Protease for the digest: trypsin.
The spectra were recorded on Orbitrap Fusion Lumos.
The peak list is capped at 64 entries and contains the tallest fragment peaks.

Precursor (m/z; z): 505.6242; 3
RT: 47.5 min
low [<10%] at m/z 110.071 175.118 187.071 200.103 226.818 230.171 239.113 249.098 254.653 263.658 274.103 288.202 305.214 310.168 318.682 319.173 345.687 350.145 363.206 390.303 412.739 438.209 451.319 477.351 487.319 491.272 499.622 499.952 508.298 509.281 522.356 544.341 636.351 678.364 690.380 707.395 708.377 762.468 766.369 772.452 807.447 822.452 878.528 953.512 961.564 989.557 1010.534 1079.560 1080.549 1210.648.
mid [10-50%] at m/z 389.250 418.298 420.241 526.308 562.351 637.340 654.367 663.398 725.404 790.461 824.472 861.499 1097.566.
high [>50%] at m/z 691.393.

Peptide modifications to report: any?
Yes, specifically a TMTpro tag on the N-terminus.

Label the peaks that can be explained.
mz,ion
110.071,Imm-H
175.118,y1
187.071,internal GE
200.103,internal AQ
239.113,internal HT
254.653,y4-18^2
263.658,y4^2
274.103,internal SGE
288.202,y2
305.214,tag ion
318.682,y5-18^2
319.173,y5-17^2
363.206,y6^2
389.250,y3
390.303,a1
412.739,y7^2
418.298,b1
438.209,internal AQHT
487.319,b2-18
499.622,precursor-18^3
499.952,precursor-17^3
508.298,y4-18
509.281,y4-17
526.308,y4
544.341,b3-18
562.351,b3
636.351,y5-18
637.340,y5-17
654.367,y5
663.398,a4
691.393,b4
707.395,y6-18
708.377,y6-17
725.404,y6
762.468,a5
772.452,b5-18
790.461,b5
807.447,y7-17
824.472,y7
861.499,b6
953.512,y8
961.564,a7
989.557,b7
1010.534,y9
1079.560,y10-18
1080.549,y10-17
1097.566,y10

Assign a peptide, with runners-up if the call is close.
[TMTpro]-LSGEVAQHTLR [99%]

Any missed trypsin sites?
Zero missed sites.

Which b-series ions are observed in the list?
b1, b3, b4, b5, b6 and b7.

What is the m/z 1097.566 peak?
The annotation at m/z 1097.566 is y10, which stands for the last 10 residues (SGEVAQHTLR), charge 1+.